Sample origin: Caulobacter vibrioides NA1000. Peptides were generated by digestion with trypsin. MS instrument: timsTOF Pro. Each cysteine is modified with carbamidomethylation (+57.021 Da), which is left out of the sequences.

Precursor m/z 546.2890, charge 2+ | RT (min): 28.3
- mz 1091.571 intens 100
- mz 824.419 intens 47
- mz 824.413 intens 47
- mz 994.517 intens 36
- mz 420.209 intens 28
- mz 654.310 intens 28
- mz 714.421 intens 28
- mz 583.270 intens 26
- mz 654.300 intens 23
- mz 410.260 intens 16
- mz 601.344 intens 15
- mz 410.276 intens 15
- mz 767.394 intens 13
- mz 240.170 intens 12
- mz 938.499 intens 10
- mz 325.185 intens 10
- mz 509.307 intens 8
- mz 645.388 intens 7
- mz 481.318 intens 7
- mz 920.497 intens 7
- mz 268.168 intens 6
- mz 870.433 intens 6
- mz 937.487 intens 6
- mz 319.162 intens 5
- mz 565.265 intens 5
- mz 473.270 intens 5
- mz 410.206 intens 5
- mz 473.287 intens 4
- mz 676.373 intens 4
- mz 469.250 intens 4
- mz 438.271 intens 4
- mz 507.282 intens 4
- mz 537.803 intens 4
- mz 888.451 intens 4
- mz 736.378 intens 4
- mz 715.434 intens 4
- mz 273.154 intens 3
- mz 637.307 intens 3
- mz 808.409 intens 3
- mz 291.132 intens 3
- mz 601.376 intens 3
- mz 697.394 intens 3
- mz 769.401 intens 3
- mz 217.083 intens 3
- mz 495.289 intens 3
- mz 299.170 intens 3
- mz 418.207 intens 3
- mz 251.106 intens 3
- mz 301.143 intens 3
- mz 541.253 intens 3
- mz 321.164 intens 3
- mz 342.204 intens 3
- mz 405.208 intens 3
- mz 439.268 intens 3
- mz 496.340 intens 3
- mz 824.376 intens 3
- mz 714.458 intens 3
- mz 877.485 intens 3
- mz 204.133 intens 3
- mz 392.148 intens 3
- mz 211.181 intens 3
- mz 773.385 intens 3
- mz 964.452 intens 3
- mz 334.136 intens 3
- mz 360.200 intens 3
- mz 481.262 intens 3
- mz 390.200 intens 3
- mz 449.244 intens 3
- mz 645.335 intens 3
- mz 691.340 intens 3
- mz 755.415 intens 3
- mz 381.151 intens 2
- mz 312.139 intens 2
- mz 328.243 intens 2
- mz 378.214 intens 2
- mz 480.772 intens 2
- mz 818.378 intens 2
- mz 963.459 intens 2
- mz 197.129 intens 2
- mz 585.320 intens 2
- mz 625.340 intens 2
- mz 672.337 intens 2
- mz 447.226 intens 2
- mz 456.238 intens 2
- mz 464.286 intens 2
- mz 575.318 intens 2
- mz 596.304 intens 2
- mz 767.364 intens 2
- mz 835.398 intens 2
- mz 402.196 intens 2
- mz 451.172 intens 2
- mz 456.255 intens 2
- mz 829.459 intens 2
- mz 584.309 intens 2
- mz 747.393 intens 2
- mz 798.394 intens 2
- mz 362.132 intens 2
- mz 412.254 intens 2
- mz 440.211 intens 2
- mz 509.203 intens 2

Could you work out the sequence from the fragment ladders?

The uncharged mass of the precursor at m/z 546.2890 (2+) is 1090.563 Da.

y series, C-terminal end first, starting from the mass of water plus a proton (19.018):
y2 204.133: +185.115 = perhaps G + K (order unknown)
y3 319.162: +115.029 = D
y4 420.209: +101.047 = T
y5 583.270: +163.061 = Y
y6 654.310: +71.040 = A
y7 767.394: +113.084 = L/I
y8 824.413: +57.019 = G
y9 937.487: +113.074 = L/I
y10 994.517: +57.030 = G
From the last y ion to the whole peptide (MH+): 97.05 = P

b series | from N-terminus | start H+ (1.007):
b 268.168: +267.161 = a gap that this step does not resolve
b 325.185: +57.017 = G
b 438.271: +113.086 = L/I
b 509.307: +71.036 = A
b 888.451: +379.144 = a gap that this step does not resolve
Difference between MH+ less water and the last b ion: 185.11 = perhaps G + K (order unknown)

The steps fix PGLGLAYTD{185.115}, where a mass stands for residues that they leave open. Any L could be I.

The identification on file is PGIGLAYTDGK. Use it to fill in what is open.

GK weighs 185.116, for the gap of 185.115.
The whole peptide comes to 1090.566 Da, against 1090.563 measured.

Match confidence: almost certain, 99%
Interpreted peaks: 1091.571 [precursor], 824.413 [y8], 994.517 [y10], 420.209 [y4], 654.310 [y6], 583.270 [y5], 410.276 [a5], 767.394 [y7], 240.170 [a3], 325.185 [b4], 509.307 [b6], 268.168 [b3], 870.433 [b9-H2O], 937.487 [y9], 319.162 [y3], 565.265 [y5-H2O], 469.250 [y9^2], 438.271 [b5], 888.451 [b9], 204.133 [y2], 755.415 [b8-H2O], 402.196 [y4-H2O]